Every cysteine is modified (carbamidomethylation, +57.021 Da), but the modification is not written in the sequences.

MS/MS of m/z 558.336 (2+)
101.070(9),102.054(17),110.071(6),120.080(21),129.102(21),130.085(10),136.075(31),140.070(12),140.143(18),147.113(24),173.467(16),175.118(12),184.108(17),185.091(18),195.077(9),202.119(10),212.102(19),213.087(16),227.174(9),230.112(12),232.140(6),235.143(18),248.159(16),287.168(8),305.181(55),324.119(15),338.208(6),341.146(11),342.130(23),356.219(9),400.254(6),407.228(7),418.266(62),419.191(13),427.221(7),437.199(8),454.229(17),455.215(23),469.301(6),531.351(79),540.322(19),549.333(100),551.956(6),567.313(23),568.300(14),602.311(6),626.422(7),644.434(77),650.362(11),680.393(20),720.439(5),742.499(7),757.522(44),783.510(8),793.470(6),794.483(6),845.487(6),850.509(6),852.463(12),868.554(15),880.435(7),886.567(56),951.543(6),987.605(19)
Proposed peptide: QTELLLLGTK (confident, 99%)
PTMs: none; Chemical formula: C50H90N12O16; Monoisotopic mass: 1114.6598 Da; Explained intensity: 72%; Backbone bonds with an ion: 9 of 9; Source protein: Peroxisomal sarcosine oxidase (Pipox, Q9D826); Residues: 89-98; Organism: Mus musculus
Matched peaks:
549.333: prec-H2O 2+
531.351: y5
644.434: y6
418.266: y4
886.567: y8
305.181: y3
757.522: y7
147.113: y1
342.130: b3-NH3
567.313: b5-H2O
455.215: b4-NH3
129.102: y1-H2O
680.393: b6-H2O
212.102: b2-H2O
987.605: y9
454.229: b4-H2O
102.054: immonium E
248.159: y2
213.087: b2-NH3
868.554: y8-H2O
568.300: b5-NH3
230.112: b2
341.146: b3-H2O
202.119: a2
130.085: y1-NH3
227.174: internal LL
356.219: internal ELL
101.070: a1
287.168: y3-H2O
626.422: y6-H2O
338.208: internal ELL-H2O
793.470: b7-H2O
951.543: b9-H2O
469.301: internal ELLL
400.254: y4-H2O
850.509: b8-H2O

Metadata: The sample was obtained from Mus musculus. Sample details: material: liver tissue; health: normal tissue. The digesting enzyme was trypsin. Note that the data were acquired on Orbitrap Fusion with HCD fragmentation.